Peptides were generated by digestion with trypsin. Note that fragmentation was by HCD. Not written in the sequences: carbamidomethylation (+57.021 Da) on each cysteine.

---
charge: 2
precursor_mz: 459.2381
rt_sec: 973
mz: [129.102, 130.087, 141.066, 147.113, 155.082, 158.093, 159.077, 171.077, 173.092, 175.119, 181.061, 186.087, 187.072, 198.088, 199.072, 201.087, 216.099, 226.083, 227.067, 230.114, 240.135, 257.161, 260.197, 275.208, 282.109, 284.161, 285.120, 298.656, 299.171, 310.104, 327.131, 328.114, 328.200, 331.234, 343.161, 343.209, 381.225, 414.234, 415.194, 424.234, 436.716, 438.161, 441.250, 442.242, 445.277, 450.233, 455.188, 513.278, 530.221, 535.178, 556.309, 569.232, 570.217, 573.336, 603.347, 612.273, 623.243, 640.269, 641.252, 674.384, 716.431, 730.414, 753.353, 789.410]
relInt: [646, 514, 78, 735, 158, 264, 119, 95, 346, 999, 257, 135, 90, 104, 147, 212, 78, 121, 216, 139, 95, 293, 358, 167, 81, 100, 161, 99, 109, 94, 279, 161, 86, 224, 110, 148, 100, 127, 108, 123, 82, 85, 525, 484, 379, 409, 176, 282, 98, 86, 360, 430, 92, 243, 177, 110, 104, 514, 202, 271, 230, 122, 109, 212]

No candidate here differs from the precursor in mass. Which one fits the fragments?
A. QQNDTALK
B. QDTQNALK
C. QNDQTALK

Chosen: B (QDTQNALK). Match counts for b and y ions: 4 for A, 7 for B and 4 for C.

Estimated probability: 99%
Explained peaks: 129.102 -> y1-H2O+; 130.087 -> y1-NH3+; 147.113 -> y1+; 158.093 -> NA-CO internal; 186.087 -> NA internal; 216.099 -> a2+; 226.083 -> b2-H2O+; 227.067 -> b2-NH3+; 230.114 -> TQ internal; 260.197 -> y2+; 299.171 -> NAL internal; 327.131 -> b3-H2O+; 328.114 -> b3-NH3+; 331.234 -> y3+; 415.194 -> TQNA internal; 445.277 -> y4+; 450.233 -> parent-H2O++; 455.188 -> b4-H2O+; 556.309 -> y5-NH3+; 569.232 -> b5-H2O+; 570.217 -> b5-NH3+; 573.336 -> y5+; 640.269 -> b6-H2O+; 641.252 -> b6-NH3+; 674.384 -> y6+; 753.353 -> b7-H2O+; 789.410 -> y7+